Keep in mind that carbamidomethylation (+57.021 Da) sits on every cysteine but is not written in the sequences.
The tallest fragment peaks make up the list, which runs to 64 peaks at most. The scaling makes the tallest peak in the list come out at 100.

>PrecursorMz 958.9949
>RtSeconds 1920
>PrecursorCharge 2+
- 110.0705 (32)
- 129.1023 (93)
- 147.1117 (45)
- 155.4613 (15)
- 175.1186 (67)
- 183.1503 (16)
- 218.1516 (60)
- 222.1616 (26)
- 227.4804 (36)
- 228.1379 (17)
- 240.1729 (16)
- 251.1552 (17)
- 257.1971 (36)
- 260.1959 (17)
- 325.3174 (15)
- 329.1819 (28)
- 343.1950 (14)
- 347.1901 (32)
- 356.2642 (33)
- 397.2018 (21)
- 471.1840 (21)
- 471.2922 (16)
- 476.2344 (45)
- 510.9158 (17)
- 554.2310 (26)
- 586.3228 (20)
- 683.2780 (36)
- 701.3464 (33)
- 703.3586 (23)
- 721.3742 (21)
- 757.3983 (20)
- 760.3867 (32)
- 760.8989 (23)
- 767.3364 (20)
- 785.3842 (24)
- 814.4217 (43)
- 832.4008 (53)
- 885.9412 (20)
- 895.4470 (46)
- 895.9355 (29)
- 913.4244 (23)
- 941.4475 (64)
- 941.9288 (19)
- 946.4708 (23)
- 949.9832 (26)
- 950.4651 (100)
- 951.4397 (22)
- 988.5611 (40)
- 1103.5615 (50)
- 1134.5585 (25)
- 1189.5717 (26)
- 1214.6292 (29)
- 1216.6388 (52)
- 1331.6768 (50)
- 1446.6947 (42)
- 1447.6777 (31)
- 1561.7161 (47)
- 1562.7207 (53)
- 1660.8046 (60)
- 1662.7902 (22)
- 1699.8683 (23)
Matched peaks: y1+ (147.1117) | y2+ (218.1516) | y3+ (347.1901) | y4+ (476.2344) | y6+ (703.3586) | y7+ (832.4008) | y10+ (1103.5615) | y11+ (1216.6388) | y12+ (1331.6768) | y13+ (1446.6947) | y14+ (1561.7161) | y15+ (1660.8046) | b2+ (257.1971) | b3+ (356.2642) | b4+ (471.2922) | b5+ (586.3228) | b6+ (701.3464) | b7+ (814.4217) | b11+ (1214.6292) | b13++ (721.3742) | b15+ (1699.8683) | b16++ (885.9412) | y1-H2O+ (129.1023) | y3-H2O+ (329.1819) | b2-NH3+ (240.1729) | p-H2O++ (949.9832) | p-NH3++ (950.4651) | internal KVD (343.1950) | y14+ M+1 (1562.7207)
What it could be:
1. KKVDDDLGTIENLEEAK (prob. 0.99)
PTMs: none | Calculated mass: 1915.9739 Da | Precursor mass error: +0.7 ppm | Share of listed intensity explained: 57% | Backbone bonds with an ion: 12 of 16 | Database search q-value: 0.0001 | Protein's organism: Bos taurus | Measured neutral mass: 1915.975 Da | Order taken from the database: G8-I10, N12-L13

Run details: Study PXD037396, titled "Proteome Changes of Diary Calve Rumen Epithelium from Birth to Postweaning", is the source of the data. The sample was obtained from Bos taurus. Recorded for this sample: strain: Holstein; material: rumen epithelium. Digestion protease: trypsin. The fragmentation method was HCD, and the measurements were made on Q Exactive HF.